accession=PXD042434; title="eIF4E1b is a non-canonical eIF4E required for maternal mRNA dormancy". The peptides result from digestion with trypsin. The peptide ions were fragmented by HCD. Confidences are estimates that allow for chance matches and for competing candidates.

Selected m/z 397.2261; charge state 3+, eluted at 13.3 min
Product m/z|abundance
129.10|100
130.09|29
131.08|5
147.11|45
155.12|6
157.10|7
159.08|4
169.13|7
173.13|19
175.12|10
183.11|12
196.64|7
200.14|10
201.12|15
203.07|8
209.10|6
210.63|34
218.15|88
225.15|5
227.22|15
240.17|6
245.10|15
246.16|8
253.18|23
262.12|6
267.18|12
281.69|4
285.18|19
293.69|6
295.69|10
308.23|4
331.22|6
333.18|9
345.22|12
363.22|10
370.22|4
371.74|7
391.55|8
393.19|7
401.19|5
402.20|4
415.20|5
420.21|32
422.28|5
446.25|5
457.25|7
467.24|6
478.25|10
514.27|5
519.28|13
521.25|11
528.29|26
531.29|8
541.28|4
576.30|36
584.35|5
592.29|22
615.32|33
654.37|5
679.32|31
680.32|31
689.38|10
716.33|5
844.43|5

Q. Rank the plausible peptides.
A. KKPM[Oxidation]LGVSDAK (99%)

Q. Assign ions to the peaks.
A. y1 at 147.11, y2 at 218.15, y3 at 333.18, y4 at 420.21, y5 at 519.28, y6 at 576.30, y7 at 689.38, y9²⁺ at 467.24, y10²⁺ at 531.29, b2²⁺ at 129.10, y1-NH3 at 130.09, y2-H2O at 200.14, y2-NH3 at 201.12, y4-H2O at 402.20, b2-NH3 at 240.17, b6-NH3 at 654.37, b9-NH3²⁺ at 478.25, parent-NH3³⁺ at 391.55, internal GV at 157.10, internal SD at 203.07, internal PM[Oxidation] at 245.10, internal PM[Oxidation]LG at 415.20, internal PM[Oxidation]LGV at 514.27

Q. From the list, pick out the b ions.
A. b2.

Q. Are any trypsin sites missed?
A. 1 (after K1).

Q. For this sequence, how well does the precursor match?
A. m/z (calc) = 397.2252; error = +2.4 ppm.

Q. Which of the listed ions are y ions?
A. y1, y2, y3, y4, y5, y6, y7, y9 and y10.